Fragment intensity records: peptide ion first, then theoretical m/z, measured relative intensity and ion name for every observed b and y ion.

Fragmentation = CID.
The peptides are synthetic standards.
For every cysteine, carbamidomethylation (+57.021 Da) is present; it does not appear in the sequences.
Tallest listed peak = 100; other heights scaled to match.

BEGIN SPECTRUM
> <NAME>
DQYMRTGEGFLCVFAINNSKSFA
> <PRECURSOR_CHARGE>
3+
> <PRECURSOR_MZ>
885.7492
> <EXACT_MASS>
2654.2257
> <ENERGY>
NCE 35
270.145|1 [y5²⁺]
324.155|3 [y3]
327.166|2 [y6²⁺]
347.652|1 [b5²⁺]
384.188|1 [y7²⁺]
398.176|1 [b6²⁺]
407.156|2 [b3]
452.250|3 [y4]
476.248|2 [y9²⁺]
491.208|1 [b8²⁺]
519.719|1 [b9²⁺]
538.197|2 [b4]
539.282|4 [y5]
593.253|4 [b10²⁺]
599.317|2 [y11²⁺]
649.795|6 [b11²⁺]
653.325|6 [y6]
679.332|4 [y12²⁺]
694.298|3 [b5]
729.811|9 [b12²⁺]
735.874|5 [y13²⁺]
767.368|20 [y7]
779.345|25 [b13²⁺]
795.345|31 [b6]
809.408|9 [y14²⁺]
837.919|9 [y15²⁺]
852.879|13 [b14²⁺]
888.398|5 [b15²⁺]
902.440|2 [y16²⁺]
944.940|37 [b16²⁺]
951.489|7 [y9]
981.409|7 [b8]
981.475|7 [y18²⁺]
1001.961|10 [b17²⁺]
1038.431|3 [b9]
1058.983|8 [b18²⁺]
1059.526|11 [y19²⁺]
1098.558|8 [y10]
1102.499|20 [b19²⁺]
1166.546|63 [b20²⁺]
1185.499|6 [b10]
1197.626|4 [y11]
1206.577|5 [y21²⁺]
1210.062|100 [b21²⁺]
1270.607|2 [y22²⁺]
1283.596|3 [b22²⁺]
1298.583|3 [b11]
1357.657|2 [y12]
1458.614|1 [b12]
1470.741|1 [y13]
1557.682|2 [b13]
1704.751|1 [b14]
1775.788|1 [b15]
1888.872|1 [b16]
END SPECTRUM

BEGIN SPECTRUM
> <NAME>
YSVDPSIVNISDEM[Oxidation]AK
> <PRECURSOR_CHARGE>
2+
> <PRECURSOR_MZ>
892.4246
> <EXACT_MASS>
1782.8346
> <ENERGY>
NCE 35
251.103|1 [b2]
350.171|1 [b3]
365.185|2 [y3]
462.211|1 [y8²⁺]
465.198|29 [b4]
494.228|10 [y4]
511.745|1 [y9²⁺]
562.251|2 [b5]
568.287|1 [y10²⁺]
609.255|7 [y5]
649.283|3 [b6]
660.329|58 [y12²⁺]
696.287|47 [y6]
717.843|11 [y13²⁺]
762.367|22 [b7]
767.377|9 [y14²⁺]
809.371|14 [y7]
810.893|5 [y15²⁺]
861.435|18 [b8]
923.414|57 [y8]
975.478|4 [b9]
1022.482|77 [y9]
1088.562|13 [b10]
1135.566|11 [y10]
1175.594|2 [b11]
1222.598|9 [y11]
1290.621|6 [b12]
1319.651|100 [y12]
1419.664|1 [b13]
1434.678|20 [y13]
1533.746|2 [y14]
1566.699|1 [b14]
1620.779|1 [y15]
1637.736|1 [b15]
END SPECTRUM

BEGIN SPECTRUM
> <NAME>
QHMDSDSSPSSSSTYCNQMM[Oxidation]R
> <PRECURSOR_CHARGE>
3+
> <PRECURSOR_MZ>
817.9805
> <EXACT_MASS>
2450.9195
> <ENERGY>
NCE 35
300.116|3 [b5²⁺]
322.154|11 [y2]
348.152|1 [y5²⁺]
397.165|4 [b3]
401.145|8 [b7²⁺]
428.167|13 [y6²⁺]
453.195|29 [y3]
493.188|7 [b9²⁺]
509.699|17 [y7²⁺]
512.192|2 [b4]
536.704|4 [b10²⁺]
560.223|13 [y8²⁺]
580.220|2 [b11²⁺]
581.253|19 [y4]
599.224|3 [b5]
603.739|20 [y9²⁺]
623.736|17 [b12²⁺]
647.255|20 [y10²⁺]
667.252|11 [b13²⁺]
690.771|16 [y11²⁺]
695.296|74 [y5]
714.251|7 [b6]
717.776|25 [b14²⁺]
734.287|1 [y12²⁺]
782.813|100 [y13²⁺]
799.307|15 [b15²⁺]
801.283|74 [b7]
826.329|4 [y14²⁺]
855.327|63 [y6]
879.323|32 [b16²⁺]
888.315|32 [b8]
936.344|7 [b17²⁺]
985.368|1 [b9]
1000.373|30 [b18²⁺]
1018.390|61 [y7]
1028.388|3 [y18²⁺]
1065.894|21 [b19²⁺]
1072.400|5 [b10]
1093.908|7 [y19²⁺]
1119.438|25 [y8]
1139.411|28 [b20²⁺]
1159.432|6 [b11]
1162.438|1 [y20²⁺]
1206.470|15 [y9]
1246.464|6 [b12]
1293.502|5 [y10]
1333.496|3 [b13]
1380.534|1 [y11]
1434.544|7 [b14]
1467.566|1 [y12]
1564.619|1 [y13]
1597.607|1 [b15]
1757.638|1 [b16]
END SPECTRUM

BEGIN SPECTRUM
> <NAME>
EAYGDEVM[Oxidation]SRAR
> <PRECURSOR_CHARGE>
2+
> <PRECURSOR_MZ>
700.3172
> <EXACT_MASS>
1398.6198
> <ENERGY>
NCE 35
201.087|1 [b2]
246.156|3 [y2]
364.150|1 [b3]
368.200|6 [y6²⁺]
402.257|6 [y3]
421.172|1 [b4]
432.721|100 [y7²⁺]
489.289|5 [y4]
490.235|4 [y8²⁺]
518.746|7 [y9²⁺]
536.199|10 [b5]
600.277|12 [y10²⁺]
613.261|1 [b11²⁺]
635.796|80 [y11²⁺]
665.241|8 [b6]
735.393|11 [y6]
764.310|3 [b7]
864.436|9 [y7]
911.345|1 [b8]
979.463|1 [y8]
998.377|1 [b9]
1036.484|1 [y9]
1154.478|4 [b10]
1199.547|1 [y10]
1225.515|9 [b11]
1270.584|1 [y11]
END SPECTRUM

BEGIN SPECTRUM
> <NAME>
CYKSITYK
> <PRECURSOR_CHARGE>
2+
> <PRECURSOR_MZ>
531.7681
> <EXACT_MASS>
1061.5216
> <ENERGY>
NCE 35
306.174|4 [y5²⁺]
310.176|31 [y2]
324.101|21 [b2]
326.660|1 [b5²⁺]
370.221|8 [y6²⁺]
377.184|1 [b6²⁺]
411.224|25 [y3]
451.753|20 [y7²⁺]
452.196|20 [b3]
458.715|4 [b7²⁺]
539.228|3 [b4]
611.340|81 [y5]
652.312|15 [b5]
739.435|100 [y6]
753.360|32 [b6]
902.498|6 [y7]
916.423|44 [b7]
END SPECTRUM

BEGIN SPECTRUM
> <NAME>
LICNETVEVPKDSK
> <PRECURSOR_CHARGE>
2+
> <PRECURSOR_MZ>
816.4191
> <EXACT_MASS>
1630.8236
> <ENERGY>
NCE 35
234.145|4 [y2]
349.172|6 [y3]
387.206|5 [b3]
401.719|1 [y7²⁺]
451.253|1 [y8²⁺]
477.267|1 [y4]
501.249|3 [b4]
566.298|2 [y10²⁺]
574.320|100 [y5]
623.320|2 [y11²⁺]
630.292|9 [b5]
642.337|12 [b11²⁺]
673.388|29 [y6]
703.335|54 [y12²⁺]
731.339|4 [b6]
743.366|7 [b13²⁺]
759.877|5 [y13²⁺]
802.430|27 [y7]
830.408|5 [b7]
901.499|14 [y8]
959.450|10 [b8]
1002.547|21 [y9]
1058.519|20 [b9]
1131.589|4 [y10]
1155.571|2 [b10]
1245.632|7 [y11]
1398.693|30 [b12]
1405.663|7 [y12]
1485.725|4 [b13]
1518.747|1 [y13]
END SPECTRUM

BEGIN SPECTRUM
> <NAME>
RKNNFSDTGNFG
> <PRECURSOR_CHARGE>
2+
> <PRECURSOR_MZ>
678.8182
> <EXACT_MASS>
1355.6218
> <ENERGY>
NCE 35
223.108|7 [y2]
285.203|5 [b2]
337.151|4 [y3]
374.198|2 [b6²⁺]
394.172|1 [y4]
399.246|13 [b3]
431.712|5 [b7²⁺]
482.236|5 [b8²⁺]
495.220|22 [y5]
510.746|7 [b9²⁺]
513.289|11 [b4]
567.768|79 [b10²⁺]
600.768|3 [y11²⁺]
610.247|17 [y6]
641.302|99 [b11²⁺]
660.358|92 [b5]
697.279|4 [y7]
747.390|10 [b6]
844.347|7 [y8]
862.417|100 [b7]
958.390|2 [y9]
963.464|16 [b8]
1020.486|16 [b9]
1072.433|2 [y10]
1134.529|13 [b10]
1200.528|1 [y11]
END SPECTRUM

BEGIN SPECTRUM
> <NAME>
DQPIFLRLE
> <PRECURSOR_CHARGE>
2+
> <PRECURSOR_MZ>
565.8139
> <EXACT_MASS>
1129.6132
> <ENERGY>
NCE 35
244.093|30 [b2]
261.145|4 [y2]
339.203|1 [y5²⁺]
341.146|2 [b3]
395.745|1 [y6²⁺]
417.246|11 [y3]
435.745|2 [b7²⁺]
444.271|90 [y7²⁺]
454.230|9 [b4]
492.287|5 [b8²⁺]
508.300|2 [y8²⁺]
530.330|11 [y4]
601.298|6 [b5]
677.398|25 [y5]
714.382|6 [b6]
790.482|4 [y6]
870.483|7 [b7]
887.535|100 [y7]
983.567|4 [b8]
1015.594|1 [y8]
END SPECTRUM

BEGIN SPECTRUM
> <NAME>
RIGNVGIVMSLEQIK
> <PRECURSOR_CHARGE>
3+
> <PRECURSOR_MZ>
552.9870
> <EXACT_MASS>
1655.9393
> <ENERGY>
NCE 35
221.132|1 [b4²⁺]
259.153|1 [y4²⁺]
260.197|5 [y2]
270.192|2 [b2]
270.666|2 [b5²⁺]
299.177|5 [b6²⁺]
327.214|1 [b3]
355.719|12 [b7²⁺]
359.211|3 [y6²⁺]
388.255|12 [y3]
405.253|26 [b8²⁺]
424.731|18 [y7²⁺]
441.257|2 [b4]
470.773|38 [b9²⁺]
474.265|26 [y8²⁺]
514.289|28 [b10²⁺]
517.298|35 [y4]
530.807|3 [y9²⁺]
540.325|3 [b5]
559.318|1 [y10²⁺]
570.832|16 [b11²⁺]
597.347|11 [b6]
608.852|1 [y11²⁺]
630.382|17 [y5]
635.353|23 [b12²⁺]
665.874|2 [y12²⁺]
699.382|22 [b13²⁺]
710.431|30 [b7]
717.414|37 [y6]
755.924|100 [b14²⁺]
809.499|17 [b8]
848.455|32 [y7]
940.540|1 [b9]
947.523|8 [y8]
1027.572|1 [b10]
1060.607|1 [y9]
1117.629|1 [y10]
END SPECTRUM

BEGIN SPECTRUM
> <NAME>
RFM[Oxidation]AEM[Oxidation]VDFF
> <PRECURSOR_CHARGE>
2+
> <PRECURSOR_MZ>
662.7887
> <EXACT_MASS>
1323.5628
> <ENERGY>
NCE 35
304.177|1 [b2]
313.155|10 [y2]
326.150|1 [b5²⁺]
399.667|2 [b6²⁺]
428.182|3 [y3]
449.202|2 [b7²⁺]
451.212|3 [b3]
506.715|20 [b8²⁺]
522.249|2 [b4]
527.250|2 [y4]
580.249|100 [b9²⁺]
651.292|4 [b5]
674.285|1 [y5]
798.327|9 [b6]
803.328|1 [y6]
874.365|1 [y7]
897.396|14 [b7]
1012.423|27 [b8]
1021.401|1 [y8]
1159.491|9 [b9]
1168.469|1 [y9]
END SPECTRUM

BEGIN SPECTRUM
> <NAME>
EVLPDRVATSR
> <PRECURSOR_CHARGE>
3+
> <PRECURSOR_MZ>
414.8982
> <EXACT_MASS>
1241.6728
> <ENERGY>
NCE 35
175.119|1 [y1]
182.103|1 [y3²⁺]
217.622|2 [y4²⁺]
229.118|4 [b2]
262.151|2 [y2]
267.156|1 [y5²⁺]
342.202|2 [b3]
345.206|4 [y6²⁺]
363.199|22 [y3]
405.229|1 [b7²⁺]
434.236|16 [y4]
439.255|1 [b4]
440.748|5 [b8²⁺]
451.246|100 [y8²⁺]
491.272|1 [b9²⁺]
507.788|42 [y9²⁺]
533.304|1 [y5]
554.282|1 [b5]
557.322|1 [y10²⁺]
710.383|1 [b6]
804.432|1 [y7]
809.452|1 [b7]
880.489|1 [b8]
END SPECTRUM

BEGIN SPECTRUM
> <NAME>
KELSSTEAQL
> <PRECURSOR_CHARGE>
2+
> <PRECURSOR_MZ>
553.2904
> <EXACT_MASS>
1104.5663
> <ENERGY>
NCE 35
258.145|1 [b2]
260.160|8 [y2]
331.198|8 [y3]
371.229|17 [b3]
388.195|2 [b7²⁺]
423.714|17 [b8²⁺]
458.261|12 [b4]
460.240|5 [y4]
487.743|100 [b9²⁺]
545.293|41 [b5]
561.288|2 [y5]
646.341|7 [b6]
648.320|5 [y6]
735.352|10 [y7]
775.383|25 [b7]
846.420|25 [b8]
848.436|3 [y8]
974.479|24 [b9]
977.479|1 [y9]
END SPECTRUM